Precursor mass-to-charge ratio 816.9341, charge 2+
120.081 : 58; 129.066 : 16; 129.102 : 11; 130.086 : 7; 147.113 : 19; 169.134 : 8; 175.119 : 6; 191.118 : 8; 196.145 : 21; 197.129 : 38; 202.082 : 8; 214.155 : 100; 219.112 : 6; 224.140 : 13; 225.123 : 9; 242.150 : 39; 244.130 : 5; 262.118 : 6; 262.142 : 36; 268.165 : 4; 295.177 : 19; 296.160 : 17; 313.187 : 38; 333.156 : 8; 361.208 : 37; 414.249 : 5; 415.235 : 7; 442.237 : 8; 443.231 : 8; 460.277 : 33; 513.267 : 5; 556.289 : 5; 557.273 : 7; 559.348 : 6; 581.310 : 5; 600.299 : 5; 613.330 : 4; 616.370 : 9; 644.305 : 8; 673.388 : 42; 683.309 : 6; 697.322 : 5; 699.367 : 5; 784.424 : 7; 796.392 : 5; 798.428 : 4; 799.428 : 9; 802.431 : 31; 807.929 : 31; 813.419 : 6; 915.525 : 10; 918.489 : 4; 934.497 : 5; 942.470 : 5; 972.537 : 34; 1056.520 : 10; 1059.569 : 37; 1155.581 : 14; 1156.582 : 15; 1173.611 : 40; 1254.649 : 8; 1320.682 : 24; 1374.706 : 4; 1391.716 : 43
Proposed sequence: QIAFNSGLEGGVVVDK (very high, 99%)
Mods: none
Chemical formula: C72H117N19O24
Precursor error: +1.1 ppm
Matched intensity: 78%
Bond coverage: 12 of 15
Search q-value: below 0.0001
Stretches of unproven order: Q1-I2, F4-N5, G7-L8
Peak labels: {"120.081": "imm F", "129.102": "y1-H2O", "130.086": "y1-NH3", "147.113": "y1", "191.118": "internal-AF-CO", "202.082": "internal-NS", "214.155": "a2", "219.112": "internal-AF", "224.140": "b2-H2O", "225.123": "b2-NH3", "242.150": "b2", "244.130": "y2-H2O", "262.118": "internal-FN", "262.142": "y2", "295.177": "b3-H2O", "296.160": "b3-NH3", "313.187": "b3", "333.156": "internal-AFN", "361.208": "y3", "443.231": "b4-NH3", "460.277": "y4", "556.289": "b5-H2O", "557.273": "b5-NH3", "559.348": "y5", "616.370": "y6", "644.305": "b6-NH3", "673.388": "y7", "784.424": "y8-H2O", "802.431": "y8", "807.929": "prec-H2O²⁺", "813.419": "b8-H2O", "942.470": "b9-H2O", "972.537": "y10", "1056.520": "b11-H2O", "1059.569": "y11", "1155.581": "b12-H2O", "1156.582": "b12-H2O 13C", "1254.649": "b13-H2O", "1320.682": "y13", "1391.716": "y14"}

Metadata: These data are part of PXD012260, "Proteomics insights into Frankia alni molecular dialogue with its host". Species of origin: Frankia alni ACN14a. Sample conditions: strain: ACN14a. The proteins were cleaved with trypsin. Run on Q Exactive.